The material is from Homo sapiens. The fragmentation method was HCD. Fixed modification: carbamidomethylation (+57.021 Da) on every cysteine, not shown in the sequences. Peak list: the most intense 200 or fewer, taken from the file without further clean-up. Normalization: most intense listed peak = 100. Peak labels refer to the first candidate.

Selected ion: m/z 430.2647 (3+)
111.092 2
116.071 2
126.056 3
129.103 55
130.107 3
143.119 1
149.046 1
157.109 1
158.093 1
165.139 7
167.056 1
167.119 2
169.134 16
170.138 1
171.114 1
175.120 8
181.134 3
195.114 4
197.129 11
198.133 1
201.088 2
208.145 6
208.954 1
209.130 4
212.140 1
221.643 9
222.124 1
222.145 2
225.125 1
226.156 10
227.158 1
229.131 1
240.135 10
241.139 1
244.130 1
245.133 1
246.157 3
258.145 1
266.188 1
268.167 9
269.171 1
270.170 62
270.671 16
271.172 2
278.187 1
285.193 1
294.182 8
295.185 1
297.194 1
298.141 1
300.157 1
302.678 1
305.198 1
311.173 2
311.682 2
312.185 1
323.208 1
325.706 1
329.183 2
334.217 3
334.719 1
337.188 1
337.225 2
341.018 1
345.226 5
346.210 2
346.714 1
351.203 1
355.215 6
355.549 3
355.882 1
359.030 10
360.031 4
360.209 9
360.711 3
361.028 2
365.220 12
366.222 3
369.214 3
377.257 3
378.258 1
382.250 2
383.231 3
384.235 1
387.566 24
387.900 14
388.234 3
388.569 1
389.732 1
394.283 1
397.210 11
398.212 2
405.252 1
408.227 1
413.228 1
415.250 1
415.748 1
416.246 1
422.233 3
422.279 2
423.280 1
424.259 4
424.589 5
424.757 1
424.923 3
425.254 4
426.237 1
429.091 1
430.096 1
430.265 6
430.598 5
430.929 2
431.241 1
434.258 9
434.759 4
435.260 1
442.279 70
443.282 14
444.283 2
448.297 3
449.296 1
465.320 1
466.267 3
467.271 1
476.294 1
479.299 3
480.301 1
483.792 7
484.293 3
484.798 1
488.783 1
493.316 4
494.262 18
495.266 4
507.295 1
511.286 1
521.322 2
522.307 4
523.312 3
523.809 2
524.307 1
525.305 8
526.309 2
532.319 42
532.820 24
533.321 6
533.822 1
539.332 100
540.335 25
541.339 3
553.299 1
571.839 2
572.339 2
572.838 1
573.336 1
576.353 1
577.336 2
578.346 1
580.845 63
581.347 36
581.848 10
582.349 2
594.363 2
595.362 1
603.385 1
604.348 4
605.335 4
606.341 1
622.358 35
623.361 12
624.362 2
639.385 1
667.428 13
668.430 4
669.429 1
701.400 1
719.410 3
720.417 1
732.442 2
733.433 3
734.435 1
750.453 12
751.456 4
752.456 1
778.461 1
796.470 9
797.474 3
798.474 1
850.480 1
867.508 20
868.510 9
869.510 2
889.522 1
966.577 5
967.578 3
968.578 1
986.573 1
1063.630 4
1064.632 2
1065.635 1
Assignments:
mz,ion
143.119,VA-CO internal
157.109,y1-H2O
158.093,y1-NH3
167.119,PP-CO internal
169.134,PV-CO internal
170.138,PV-CO internal isotope
171.114,VA internal
175.120,y1
195.114,PP internal
197.129,PV internal
198.133,PV internal isotope
201.088,AE internal
208.145,b2-H2O
209.130,b2-NH3
221.643,y4^2+
222.145,y4^2+ isotope
226.156,b2
227.158,b2 isotope
229.131,y2-NH3
240.135,EK-H2O internal
241.139,EK-H2O internal isotope
246.157,y2
258.145,EK internal
268.167,PVA internal
269.171,PVA internal isotope
270.170,y5^2+
270.671,y5^2+ isotope
271.172,y5^2+ 2nd isotope
294.182,PPV internal
295.185,PPV internal isotope
300.157,VAE internal
302.678,b6-H2O^2+
305.198,b3-H2O
311.173,AEK-H2O internal
311.682,b6^2+
312.185,b6^2+ isotope
323.208,b3
325.706,y6-NH3^2+
329.183,AEK internal
334.217,y6^2+
334.719,y6^2+ isotope
345.226,y3
355.215,y10^3+
355.549,y10^3+ isotope
355.882,y10^3+ 2nd isotope
365.220,PPVA internal
366.222,PPVA internal isotope
387.566,y11^3+
387.900,y11^3+ isotope
388.234,y11^3+ 2nd isotope
388.569,y11^3+ 3rd isotope
389.732,y7-H2O^2+
394.283,a4
397.210,PVAE internal
398.212,PVAE internal isotope
405.252,b4-NH3
415.250,b8-H2O^2+
415.748,b8-NH3^2+
416.246,b8-NH3^2+ isotope
422.279,b4
423.280,b4 isotope
424.259,b8^2+
424.589,parent-NH3^3+
424.757,b8^2+ isotope
424.923,parent-NH3^3+ isotope
425.254,y4-NH3
426.237,AEKP internal
430.265,parent^3+
430.598,parent^3+ isotope
430.929,parent^3+ 2nd isotope
434.258,y8^2+
434.759,y8^2+ isotope
435.260,y8^2+ 2nd isotope
442.279,y4
443.282,y4 isotope
444.283,y4 2nd isotope
465.320,a5
483.792,y9^2+
484.293,y9^2+ isotope
484.798,y9^2+ 2nd isotope
493.316,b5
494.262,PPVAE internal
495.266,PPVAE internal isotope
522.307,y5-NH3
523.312,y5-NH3 isotope
525.305,PVAEK internal
526.309,PVAEK internal isotope
532.319,y10^2+
532.820,y10^2+ isotope
533.321,y10^2+ 2nd isotope
533.822,y10^2+ 3rd isotope
539.332,y5
540.335,y5 isotope
541.339,y5 2nd isotope
571.839,y11-H2O^2+
572.339,y11-H2O^2+ isotope
572.838,y11-H2O^2+ 2nd isotope
573.336,y11-H2O^2+ 3rd isotope
580.845,y11^2+
581.347,y11^2+ isotope
581.848,y11^2+ 2nd isotope
582.349,y11^2+ 3rd isotope
594.363,a6
595.362,a6 isotope
604.348,b6-H2O
605.335,b6-NH3
606.341,b6-NH3 isotope
622.358,b6
623.361,b6 isotope
624.362,b6 2nd isotope
667.428,y6
668.430,y6 isotope
669.429,y6 2nd isotope
732.442,b7-H2O
733.433,b7-NH3
734.435,b7-NH3 isotope
750.453,b7
751.456,b7 isotope
752.456,b7 2nd isotope
778.461,y7-H2O
796.470,y7
797.474,y7 isotope
798.474,y7 2nd isotope
850.480,y8-NH3
867.508,y8
868.510,y8 isotope
869.510,y8 2nd isotope
966.577,y9
967.578,y9 isotope
968.578,y9 2nd isotope
1063.630,y10
1064.632,y10 isotope
1065.635,y10 2nd isotope
Sequence: KPPVAEKPPVAR (0.99)
Modified residues: none | Theoretical neutral mass: 1287.7663 Da | Precursor error: +4.6 ppm | Explained intensity: 85% | Backbone bonds with an ion: 11 of 11 | Organism: Homo sapiens | Residues whose order the peaks leave open: none